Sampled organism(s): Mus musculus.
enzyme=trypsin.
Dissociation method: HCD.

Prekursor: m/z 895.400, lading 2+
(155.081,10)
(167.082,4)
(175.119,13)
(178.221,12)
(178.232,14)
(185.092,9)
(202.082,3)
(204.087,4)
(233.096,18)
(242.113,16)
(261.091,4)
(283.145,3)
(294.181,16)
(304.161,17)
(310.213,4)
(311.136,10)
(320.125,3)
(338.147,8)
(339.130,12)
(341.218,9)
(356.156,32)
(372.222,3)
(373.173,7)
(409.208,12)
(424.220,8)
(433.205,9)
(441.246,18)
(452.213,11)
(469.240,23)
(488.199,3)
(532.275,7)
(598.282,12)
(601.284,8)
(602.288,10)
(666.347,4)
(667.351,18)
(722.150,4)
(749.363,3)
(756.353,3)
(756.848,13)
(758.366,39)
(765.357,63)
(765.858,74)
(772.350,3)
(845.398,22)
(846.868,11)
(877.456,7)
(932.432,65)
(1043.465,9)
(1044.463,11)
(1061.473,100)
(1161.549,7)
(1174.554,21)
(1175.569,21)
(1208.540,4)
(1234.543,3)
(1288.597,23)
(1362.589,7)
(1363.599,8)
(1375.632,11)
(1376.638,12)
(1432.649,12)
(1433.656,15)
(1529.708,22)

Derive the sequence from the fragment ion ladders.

The uncharged mass of the precursor at m/z 895.400 (2+) is 1788.785 Da.

We read the y series from the C-terminus, starting from water plus a proton (19.018):
y1 175.119: +156.101 = R
y2 304.161: +129.042 = E
y3 433.205: +129.044 = E
y4 532.275: +99.070 = V
y6 758.366: +226.091 = a gap consistent with E + P
y7 845.398: +87.032 = S
y8 932.432: +87.034 = S
y9 1061.473: +129.041 = E
y10 1174.554: +113.081 = L/I
y11 1288.597: +114.043 = N
y12 1375.632: +87.035 = S
y13 1432.649: +57.017 = G
y14 1529.708: +97.059 = P
From the last y ion up to MH+: 260.08 = a gap consistent with E + M

Sequence with mass gaps: <gap 260.08>PGSNLESS<gap 226.091>VEER. Read L as L or I.

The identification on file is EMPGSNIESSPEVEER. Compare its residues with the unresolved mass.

EM accounts for the 260.08 gap (calc. 260.083).
PE accounts for the 226.091 gap (calc. 226.095).
Calculated mass 1788.784 Da; observed 1788.785 Da.

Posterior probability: 0.99
Matched peaks: 1061.473 = y9; 765.858 = y14 2+ iso1; 932.432 = y8; 765.357 = y14 2+; 758.366 = y6; 356.156 = internal PGSN; 469.240 = internal PGSNI; 1288.597 = y11; 1529.708 = y14; 845.398 = y7; 1174.554 = y10; 233.096 = a2; 304.161 = y2; 242.113 = internal PGS; 1433.656 = y13 iso1; 756.848 = y14-NH3 2+; 175.119 = y1; 1376.638 = y12 iso1; 1432.649 = y13; 598.282 = internal PGSNIE; 1375.632 = y12; 1044.463 = y9-H2O iso1; 155.081 = internal PG; 185.092 = internal SP; 433.205 = y3; 1043.465 = y9-H2O; 532.275 = y4; 167.082 = internal SP-H2O; 261.091 = b2; 756.353 = y14-H2O 2+; 202.082 = internal SN